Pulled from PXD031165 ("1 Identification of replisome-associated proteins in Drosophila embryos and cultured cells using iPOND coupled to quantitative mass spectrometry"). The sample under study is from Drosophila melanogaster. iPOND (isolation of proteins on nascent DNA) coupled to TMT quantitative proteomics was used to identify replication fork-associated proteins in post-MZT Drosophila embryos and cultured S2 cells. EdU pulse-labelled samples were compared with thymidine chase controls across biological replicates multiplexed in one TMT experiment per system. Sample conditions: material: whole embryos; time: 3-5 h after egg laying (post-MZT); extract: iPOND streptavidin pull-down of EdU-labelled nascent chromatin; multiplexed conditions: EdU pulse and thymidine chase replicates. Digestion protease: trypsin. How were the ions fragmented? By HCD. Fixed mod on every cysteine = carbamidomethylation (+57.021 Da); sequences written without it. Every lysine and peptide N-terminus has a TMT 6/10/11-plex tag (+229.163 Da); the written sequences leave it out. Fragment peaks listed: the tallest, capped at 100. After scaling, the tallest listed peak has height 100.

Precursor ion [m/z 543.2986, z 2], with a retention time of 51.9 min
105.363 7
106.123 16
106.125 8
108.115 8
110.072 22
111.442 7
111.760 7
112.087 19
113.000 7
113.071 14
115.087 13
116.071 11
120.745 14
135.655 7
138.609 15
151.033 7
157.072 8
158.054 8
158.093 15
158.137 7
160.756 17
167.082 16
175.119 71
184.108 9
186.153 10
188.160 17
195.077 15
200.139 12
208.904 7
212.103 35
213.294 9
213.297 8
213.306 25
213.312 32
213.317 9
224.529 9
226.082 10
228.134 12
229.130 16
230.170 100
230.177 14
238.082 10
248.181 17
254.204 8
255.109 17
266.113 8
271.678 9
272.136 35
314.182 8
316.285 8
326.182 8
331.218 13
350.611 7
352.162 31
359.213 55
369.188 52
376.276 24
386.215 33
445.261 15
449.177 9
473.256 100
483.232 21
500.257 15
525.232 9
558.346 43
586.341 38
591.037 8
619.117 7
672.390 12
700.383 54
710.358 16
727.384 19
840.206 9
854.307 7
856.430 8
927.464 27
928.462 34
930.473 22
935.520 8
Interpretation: ENLNPNR
Confidence: 98%
Other candidates: none in contention
Formula: C42[13C]4H77N14[15N]O15 | Calculated monoisotopic mass: 1084.5828 Da | Share of listed intensity explained: 49% | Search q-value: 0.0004 | Protein: histone acetyltransferase (nej, M9MS40) | Location: 538-544 | Species: Drosophila melanogaster | Order taken from the database: P5-N6
Fragment assignments: {"imm R-NH3": 112.087, "y1-NH3": 158.093, "y1": 175.119, "intact tag": 230.170, "y2-NH3": 272.136, "a1": 331.218, "b1": 359.213, "y3-NH3": 369.188, "y3": 386.215, "a2": 445.261, "b2": 473.256, "y4-NH3": 483.232, "y4": 500.257, "a3": 558.346, "b3": 586.341, "a4": 672.390, "b4": 700.383, "y6-NH3": 710.358, "y6": 727.384}